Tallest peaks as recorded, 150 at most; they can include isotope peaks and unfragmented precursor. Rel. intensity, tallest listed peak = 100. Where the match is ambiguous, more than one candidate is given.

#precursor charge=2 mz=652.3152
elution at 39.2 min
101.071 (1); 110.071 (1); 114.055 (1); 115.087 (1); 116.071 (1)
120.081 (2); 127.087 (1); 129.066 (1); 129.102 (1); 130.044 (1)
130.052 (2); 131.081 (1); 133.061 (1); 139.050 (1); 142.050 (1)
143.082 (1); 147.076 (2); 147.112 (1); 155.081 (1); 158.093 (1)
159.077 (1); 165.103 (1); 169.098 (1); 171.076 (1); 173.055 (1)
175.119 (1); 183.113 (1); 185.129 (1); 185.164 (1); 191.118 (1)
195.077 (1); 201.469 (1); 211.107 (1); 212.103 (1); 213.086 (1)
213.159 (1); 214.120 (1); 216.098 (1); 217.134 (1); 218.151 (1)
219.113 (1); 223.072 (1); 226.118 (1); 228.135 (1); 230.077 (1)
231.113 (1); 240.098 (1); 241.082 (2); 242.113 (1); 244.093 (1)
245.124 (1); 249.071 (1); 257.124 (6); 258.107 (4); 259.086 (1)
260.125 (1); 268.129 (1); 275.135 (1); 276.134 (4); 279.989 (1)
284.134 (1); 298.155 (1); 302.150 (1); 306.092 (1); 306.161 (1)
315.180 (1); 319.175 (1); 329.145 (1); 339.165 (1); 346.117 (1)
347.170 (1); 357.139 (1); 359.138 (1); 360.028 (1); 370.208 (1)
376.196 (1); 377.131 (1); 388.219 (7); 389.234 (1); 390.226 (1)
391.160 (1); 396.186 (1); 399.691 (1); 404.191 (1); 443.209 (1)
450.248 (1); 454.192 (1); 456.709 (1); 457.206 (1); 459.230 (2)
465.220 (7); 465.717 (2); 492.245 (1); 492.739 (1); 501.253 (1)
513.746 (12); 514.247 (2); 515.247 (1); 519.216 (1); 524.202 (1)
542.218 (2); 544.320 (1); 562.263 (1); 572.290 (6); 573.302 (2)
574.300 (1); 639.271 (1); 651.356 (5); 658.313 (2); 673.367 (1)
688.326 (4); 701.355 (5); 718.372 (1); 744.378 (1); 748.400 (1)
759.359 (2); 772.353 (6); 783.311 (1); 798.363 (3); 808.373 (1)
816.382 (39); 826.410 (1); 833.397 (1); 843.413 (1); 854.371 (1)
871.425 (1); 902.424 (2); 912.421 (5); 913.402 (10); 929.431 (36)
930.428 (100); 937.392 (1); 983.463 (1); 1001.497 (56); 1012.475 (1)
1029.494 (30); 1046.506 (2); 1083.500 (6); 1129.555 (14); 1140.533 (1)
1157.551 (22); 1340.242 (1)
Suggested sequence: SAGSRIEDNVQQ
Assignment confidence: 99%
Precursor mass error: -0.4 ppm | Intensity explained: 66% | Bonds covered: 9 of 11 | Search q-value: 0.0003 | Taxon: Mus musculus | Order taken from the database: S1-A2, I6-E7
Identified fragments: Q immonium at 101.071, y(1)-H2O at 129.066, y(1)-NH3 at 130.052, a(2) at 131.081, y(1) at 147.076, b(2) at 159.077, internal NV at 214.120, b(3) at 216.098, internal VQ at 228.135, internal DN at 230.077, y(2)-H2O at 257.124, y(2)-NH3 at 258.107, y(2) at 275.135, internal DNV at 329.145, b(8)-H2O++ at 399.691, b(9)-H2O++ at 456.709, b(9)-NH3++ at 457.206, b(5) at 459.230, y(8)-H2O++ at 492.245, y(8)-NH3++ at 492.739, y(8)++ at 501.253, b(7) at 701.355, b(8) at 816.382, b(9)-H2O at 912.421, b(9)-NH3 at 913.402, b(9) at 930.428, y(8) at 1001.497, b(10)-NH3 at 1012.475, b(10) at 1029.494, a(11) at 1129.555, b(11)-NH3 at 1140.533, b(11) at 1157.551

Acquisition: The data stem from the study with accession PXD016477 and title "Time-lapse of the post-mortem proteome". The biological material was derived from Mus musculus. This study follows the proteome of the mouse mandible (dentary) through post-mortem time to see which cellular pathways persist or change after death. Dentaries from adult male mice kept at 21 °C after death were collected at 1, 3, 6, 24, 96, 168 and 720 h post-mortem, with three or four dentaries per time point, and compared by label-free spectral counting. Dentaries cleaned, crushed, HCl-demineralised; pellet resuspended in ammonium bicarbonate/DTT/urea, trypsin digested; nano-LC C18 120 min gradient on Q Exactive, DDA top-10, label-free spectral counting. Experimental condition: strain: CBB6F1; material: mandible (dentary); genotype: wild type; treatment: post-mortem at 21 °C; time: 24 h post-mortem. The proteins were cleaved with trypsin. For these measurements the instrument was Q Exactive.